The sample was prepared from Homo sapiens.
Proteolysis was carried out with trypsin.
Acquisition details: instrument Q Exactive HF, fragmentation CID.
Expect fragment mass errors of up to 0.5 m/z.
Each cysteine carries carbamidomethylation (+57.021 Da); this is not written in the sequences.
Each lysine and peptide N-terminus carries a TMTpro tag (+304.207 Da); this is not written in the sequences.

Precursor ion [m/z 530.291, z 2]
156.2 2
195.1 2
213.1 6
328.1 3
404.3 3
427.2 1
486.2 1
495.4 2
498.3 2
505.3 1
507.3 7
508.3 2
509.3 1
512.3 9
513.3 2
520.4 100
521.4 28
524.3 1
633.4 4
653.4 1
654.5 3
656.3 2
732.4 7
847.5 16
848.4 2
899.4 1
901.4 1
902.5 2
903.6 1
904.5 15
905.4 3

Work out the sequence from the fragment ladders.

The precursor at m/z 530.291, charge 2+, has a neutral mass of 1058.567 Da.

In the y series, reading runs from the C-terminus and begins at water plus a proton (19.018):
y1 156.2: +137.2 = H
y2 213.1: +56.9 = G
y3 328.1: +115.0 = D
The last y ion falls 731.5 short of MH+, which corresponds to a gap that this step does not resolve

b series | from N-terminus | start H+ (1.007):
b1 404.3: +403.3 = V with the terminal +304.21
b2 505.3: +101.0 = T
b3 633.4: +128.1 = Q
b4 732.4: +99.0 = V
b5 847.5: +115.1 = D
b6 904.5: +57.0 = G
Taking water and the last b ion from MH+ leaves 137.1 = H

Calculated mass 1058.568 Da; matched peptide VTQVDGH.

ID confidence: 0.99
Peak annotations:
  156.2 y1
  213.1 y2
  328.1 y3
  404.3 b1
  505.3 b2
  633.4 b3
  732.4 b4
  847.5 b5
  848.4 b5 13C
  904.5 b6
  905.4 b6 13C